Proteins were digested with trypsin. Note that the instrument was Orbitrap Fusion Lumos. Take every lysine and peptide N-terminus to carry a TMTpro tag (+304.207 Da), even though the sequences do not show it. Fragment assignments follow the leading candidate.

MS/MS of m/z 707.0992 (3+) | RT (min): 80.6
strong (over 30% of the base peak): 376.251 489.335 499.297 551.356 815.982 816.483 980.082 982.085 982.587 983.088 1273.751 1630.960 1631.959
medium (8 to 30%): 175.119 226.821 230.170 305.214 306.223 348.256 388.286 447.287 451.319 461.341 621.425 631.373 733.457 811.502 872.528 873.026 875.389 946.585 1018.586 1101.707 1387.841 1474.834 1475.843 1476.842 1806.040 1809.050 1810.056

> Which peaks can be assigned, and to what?
175.12 is y1, 499.30 is y4, 1101.71 is y7, 551.36 is y7 2+, 1273.75 is y9, 1630.96 is y12, 815.98 is y12 2+, 872.53 is y13 2+, 376.25 is b1, 489.34 is b2, 733.46 is b4, 1018.59 is b7, 348.26 is a1, 461.34 is a2, 305.21 is whole tag, 816.48 is y12 2+ isotope, 873.03 is y13 2+ isotope, 1631.96 is y12 isotope

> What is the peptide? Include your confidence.
ALPFIGDGLKPVQR, 0.99

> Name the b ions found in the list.
b1, b2, b4 and b7.

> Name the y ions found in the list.
y1, y4, y7, y9, y12 and y13.

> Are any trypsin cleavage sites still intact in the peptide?
No missed sites.